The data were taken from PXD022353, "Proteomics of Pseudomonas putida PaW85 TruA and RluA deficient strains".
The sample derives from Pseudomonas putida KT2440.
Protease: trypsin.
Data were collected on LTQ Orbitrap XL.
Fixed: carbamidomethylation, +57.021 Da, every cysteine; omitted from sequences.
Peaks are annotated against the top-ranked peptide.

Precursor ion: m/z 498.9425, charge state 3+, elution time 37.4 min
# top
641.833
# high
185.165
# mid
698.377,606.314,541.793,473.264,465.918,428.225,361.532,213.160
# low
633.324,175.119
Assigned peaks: 175.119 -> y1, 185.165 -> a2, 213.160 -> b2, 428.225 -> y12+++, 465.918 -> y13+++, 473.264 -> y9++, 541.793 -> y10++, 606.314 -> y11++, 633.324 -> y12-NH3++, 641.833 -> y12++, 698.377 -> y13++
Best candidate: VIAEHGVANATTRR
Reliability: 90%
Chemical formula: C62H107N23O20
Intensity explained: 94%
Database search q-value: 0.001
From protein: Transcriptional regulator, TetR family (PP_2806, Q88J43)
Protein positions: 20-33
Observed mass: 1493.806 Da
Stretches of unproven order: G6-R13